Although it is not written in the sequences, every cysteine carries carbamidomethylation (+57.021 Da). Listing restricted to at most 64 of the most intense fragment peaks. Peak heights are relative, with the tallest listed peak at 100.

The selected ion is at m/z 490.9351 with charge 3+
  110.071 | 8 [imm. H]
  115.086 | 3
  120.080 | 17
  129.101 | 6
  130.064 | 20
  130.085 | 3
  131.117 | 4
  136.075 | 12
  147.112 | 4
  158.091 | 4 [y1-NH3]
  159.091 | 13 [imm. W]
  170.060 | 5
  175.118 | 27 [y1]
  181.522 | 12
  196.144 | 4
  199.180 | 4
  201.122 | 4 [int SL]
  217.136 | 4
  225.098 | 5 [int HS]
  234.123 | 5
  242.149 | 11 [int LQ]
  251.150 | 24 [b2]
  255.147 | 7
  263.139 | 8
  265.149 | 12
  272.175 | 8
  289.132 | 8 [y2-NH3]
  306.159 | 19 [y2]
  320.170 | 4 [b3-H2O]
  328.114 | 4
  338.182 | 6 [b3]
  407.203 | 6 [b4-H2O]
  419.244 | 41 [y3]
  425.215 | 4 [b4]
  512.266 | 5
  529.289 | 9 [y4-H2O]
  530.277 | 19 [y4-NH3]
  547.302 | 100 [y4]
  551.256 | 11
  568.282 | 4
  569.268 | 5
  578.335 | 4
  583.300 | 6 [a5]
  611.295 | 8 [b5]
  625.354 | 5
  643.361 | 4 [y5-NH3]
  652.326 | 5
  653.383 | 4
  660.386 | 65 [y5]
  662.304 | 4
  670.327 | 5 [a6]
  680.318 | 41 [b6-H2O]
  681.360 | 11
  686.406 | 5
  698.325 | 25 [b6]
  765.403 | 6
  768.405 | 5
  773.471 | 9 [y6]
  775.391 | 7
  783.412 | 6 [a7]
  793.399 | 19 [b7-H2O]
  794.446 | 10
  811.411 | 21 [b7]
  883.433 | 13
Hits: {"LHSSWSLLQLMR": "99%"}
Calculated mass: 1469.7813 Da; Share of listed intensity explained: 68%; Backbone bonds with an ion: 10 of 11; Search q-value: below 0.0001; Protein: Myosin head (Motor domain) domain-containing protein (TGME49_291020, S8F3J9); Position in protein: 927-938; Organism: Toxoplasma gondii; Precursor neutral mass: 1469.783 Da

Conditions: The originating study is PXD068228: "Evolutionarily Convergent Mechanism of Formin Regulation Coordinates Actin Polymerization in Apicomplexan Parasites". The material is from Toxoplasma gondii ME49. Experimental condition: strain: ME49; extract: in-gel tryptic digest. The peptides result from digestion with trypsin. Spectra were acquired on Orbitrap Eclipse.